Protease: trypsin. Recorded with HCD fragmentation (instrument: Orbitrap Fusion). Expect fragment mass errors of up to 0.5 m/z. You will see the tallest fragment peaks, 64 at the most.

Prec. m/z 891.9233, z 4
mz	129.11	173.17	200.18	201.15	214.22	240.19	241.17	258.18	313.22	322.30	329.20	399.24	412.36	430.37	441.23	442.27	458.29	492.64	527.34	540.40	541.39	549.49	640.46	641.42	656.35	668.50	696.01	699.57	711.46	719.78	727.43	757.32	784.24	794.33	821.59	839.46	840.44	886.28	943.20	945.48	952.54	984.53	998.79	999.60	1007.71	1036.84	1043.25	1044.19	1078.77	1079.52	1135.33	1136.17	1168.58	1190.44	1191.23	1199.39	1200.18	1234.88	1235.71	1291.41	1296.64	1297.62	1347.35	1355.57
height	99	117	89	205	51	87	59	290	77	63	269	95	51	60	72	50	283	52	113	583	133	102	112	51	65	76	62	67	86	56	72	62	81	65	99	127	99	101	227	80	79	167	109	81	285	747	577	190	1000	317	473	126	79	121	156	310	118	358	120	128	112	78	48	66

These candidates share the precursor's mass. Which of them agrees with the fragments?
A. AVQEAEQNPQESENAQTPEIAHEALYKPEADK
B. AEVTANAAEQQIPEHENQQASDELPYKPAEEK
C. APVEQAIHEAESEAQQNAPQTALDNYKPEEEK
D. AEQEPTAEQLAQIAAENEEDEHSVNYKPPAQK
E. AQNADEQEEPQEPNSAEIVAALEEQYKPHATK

Final answer: D, AEQEPTAEQLAQIAAENEEDEHSVNYKPPAQK. Matching b and y ions: 3 for A, 2 for B, 5 for C, 30 for D and 3 for E.

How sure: confident
Fragment annotation:
mz,ion
540.40,y5+
668.50,y6+
945.48,y8+
699.57,y12++
821.59,y14++
886.28,y15++
943.20,y16++
1007.71,y17++
1043.25,y18++
696.01,y18+++
1078.77,y19++
1135.33,y20++
1199.39,y21++
1234.88,y22++
1291.41,y23++
1355.57,y24++
1036.84,y28+++
201.15,b2+
329.20,b3+
458.29,b4+
656.35,b6+
727.43,b7+
984.53,b9+
549.49,b10++
1168.58,b11+
1296.64,b12+
258.18,y2-NH3+
441.23,b4-NH3+
839.46,b8-NH3+
173.17,a2+
527.34,a5+
129.11,y1-H2O+ or y2-H2O++
541.39,y5+ 13C
1297.62,b12+ 13C